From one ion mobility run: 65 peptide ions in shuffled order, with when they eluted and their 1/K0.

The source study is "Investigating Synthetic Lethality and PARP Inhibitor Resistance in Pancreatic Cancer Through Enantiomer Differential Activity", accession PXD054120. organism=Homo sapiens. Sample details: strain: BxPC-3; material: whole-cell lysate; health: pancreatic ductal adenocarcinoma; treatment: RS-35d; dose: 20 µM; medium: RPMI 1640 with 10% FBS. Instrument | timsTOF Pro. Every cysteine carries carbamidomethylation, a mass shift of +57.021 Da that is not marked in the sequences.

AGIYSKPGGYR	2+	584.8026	15.7	0.887
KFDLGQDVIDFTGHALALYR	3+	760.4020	53.6	1.018
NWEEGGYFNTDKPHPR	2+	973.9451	24.1	1.165
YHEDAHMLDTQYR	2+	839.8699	20.8	1.060
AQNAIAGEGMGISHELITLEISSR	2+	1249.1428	46.1	1.337
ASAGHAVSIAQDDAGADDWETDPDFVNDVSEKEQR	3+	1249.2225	36.4	1.113
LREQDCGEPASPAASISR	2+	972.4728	20.4	1.125
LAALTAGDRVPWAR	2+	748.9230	33.5	1.076
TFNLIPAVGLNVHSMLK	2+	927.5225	48.0	1.247
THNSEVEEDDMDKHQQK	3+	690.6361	7.8	0.866
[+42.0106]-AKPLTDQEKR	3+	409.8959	13.7	0.728
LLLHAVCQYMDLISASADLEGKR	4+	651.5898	50.6	0.942
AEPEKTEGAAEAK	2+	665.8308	7.6	0.940
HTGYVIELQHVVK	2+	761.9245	27.1	1.082
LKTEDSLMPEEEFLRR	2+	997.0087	34.2	1.177
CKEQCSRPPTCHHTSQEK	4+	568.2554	7.2	0.850
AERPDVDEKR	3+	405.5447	10.6	0.737
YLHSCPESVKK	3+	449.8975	11.7	0.765
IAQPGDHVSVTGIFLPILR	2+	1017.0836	49.8	1.208
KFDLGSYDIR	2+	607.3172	31.7	0.946
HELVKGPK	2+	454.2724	32.9	0.815
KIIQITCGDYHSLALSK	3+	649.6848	30.6	0.913
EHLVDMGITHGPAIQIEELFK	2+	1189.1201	47.7	1.310
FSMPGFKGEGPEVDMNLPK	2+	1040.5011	41.0	1.185
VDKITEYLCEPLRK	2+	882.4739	31.5	1.148
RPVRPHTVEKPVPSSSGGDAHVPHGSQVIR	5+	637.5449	16.5	0.971
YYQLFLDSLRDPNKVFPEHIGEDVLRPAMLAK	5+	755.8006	49.4	1.014
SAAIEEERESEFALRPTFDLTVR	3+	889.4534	39.9	1.056
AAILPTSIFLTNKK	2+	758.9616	39.8	1.112
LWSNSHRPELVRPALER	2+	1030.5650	24.6	1.215
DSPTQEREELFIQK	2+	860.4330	27.5	1.084
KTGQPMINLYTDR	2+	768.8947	26.9	1.032
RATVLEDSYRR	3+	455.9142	14.9	0.794
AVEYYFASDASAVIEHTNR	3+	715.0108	57.7	0.988
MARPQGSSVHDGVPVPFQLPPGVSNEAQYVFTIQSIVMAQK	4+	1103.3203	58.2	1.044
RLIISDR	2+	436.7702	16.5	0.802
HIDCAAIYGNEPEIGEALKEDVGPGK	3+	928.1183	36.5	1.121
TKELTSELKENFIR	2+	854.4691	28.5	1.086
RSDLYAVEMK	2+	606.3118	23.1	0.930
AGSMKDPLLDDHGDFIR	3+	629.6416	33.2	0.907
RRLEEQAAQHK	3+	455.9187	7.2	0.762
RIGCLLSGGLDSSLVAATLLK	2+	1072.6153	50.6	1.256
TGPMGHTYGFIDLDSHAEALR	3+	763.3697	36.3	1.033
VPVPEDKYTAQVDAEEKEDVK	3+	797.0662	26.0	1.037
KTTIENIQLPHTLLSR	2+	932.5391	34.9	1.154
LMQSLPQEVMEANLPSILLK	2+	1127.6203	57.9	1.275
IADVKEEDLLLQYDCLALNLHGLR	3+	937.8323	49.8	1.141
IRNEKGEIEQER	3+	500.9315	11.4	0.819
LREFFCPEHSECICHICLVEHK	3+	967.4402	31.6	1.097
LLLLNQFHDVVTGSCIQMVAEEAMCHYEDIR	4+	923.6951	57.7	1.140
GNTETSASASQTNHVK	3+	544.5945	7.8	0.845
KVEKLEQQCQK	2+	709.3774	7.3	1.006
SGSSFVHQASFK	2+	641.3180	19.6	0.942
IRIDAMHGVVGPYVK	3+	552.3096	31.6	0.915
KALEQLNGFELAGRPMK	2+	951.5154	31.0	1.187
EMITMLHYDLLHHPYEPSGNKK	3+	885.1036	33.6	1.023
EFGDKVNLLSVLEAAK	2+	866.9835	48.6	1.132
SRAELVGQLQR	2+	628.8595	20.0	0.937
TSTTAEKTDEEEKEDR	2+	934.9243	7.5	1.121
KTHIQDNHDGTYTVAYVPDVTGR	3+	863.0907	26.9	0.973
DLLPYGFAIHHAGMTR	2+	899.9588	36.6	1.187
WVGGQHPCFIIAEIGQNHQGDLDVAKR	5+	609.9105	36.7	0.909
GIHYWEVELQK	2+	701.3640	32.5	0.999
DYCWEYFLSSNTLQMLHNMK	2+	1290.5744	57.2	1.356
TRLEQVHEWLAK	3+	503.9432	26.2	0.805